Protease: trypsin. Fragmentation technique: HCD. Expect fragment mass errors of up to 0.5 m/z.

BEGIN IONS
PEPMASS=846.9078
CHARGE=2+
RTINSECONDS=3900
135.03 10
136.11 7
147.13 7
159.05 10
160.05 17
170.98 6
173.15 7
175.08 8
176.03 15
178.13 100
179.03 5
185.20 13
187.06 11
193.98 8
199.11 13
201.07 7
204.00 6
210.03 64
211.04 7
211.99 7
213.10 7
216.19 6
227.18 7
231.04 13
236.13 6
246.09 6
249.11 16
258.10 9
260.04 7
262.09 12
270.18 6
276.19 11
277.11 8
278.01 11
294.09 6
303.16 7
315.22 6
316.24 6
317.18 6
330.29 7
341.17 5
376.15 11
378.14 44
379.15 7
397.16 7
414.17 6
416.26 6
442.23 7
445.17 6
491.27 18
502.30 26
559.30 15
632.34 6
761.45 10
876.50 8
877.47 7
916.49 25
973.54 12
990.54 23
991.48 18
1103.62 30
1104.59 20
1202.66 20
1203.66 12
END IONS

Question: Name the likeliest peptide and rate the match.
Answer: DDFIVLNDETVQER
Match probability: 0.99

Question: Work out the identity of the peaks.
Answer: {"y1": 175.08, "b2-H2O": 213.10, "b2": 231.04, "b3": 378.14, "b3 13C": 379.15, "y3-H2O": 414.17, "b4": 491.27, "y5": 632.34, "y6": 761.45, "y7": 876.50, "y8-NH3": 973.54, "y8": 990.54, "y8 13C": 991.48, "y9": 1103.62, "y9 13C": 1104.59, "y10": 1202.66, "y10 13C": 1203.66}

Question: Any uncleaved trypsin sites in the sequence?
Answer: Zero.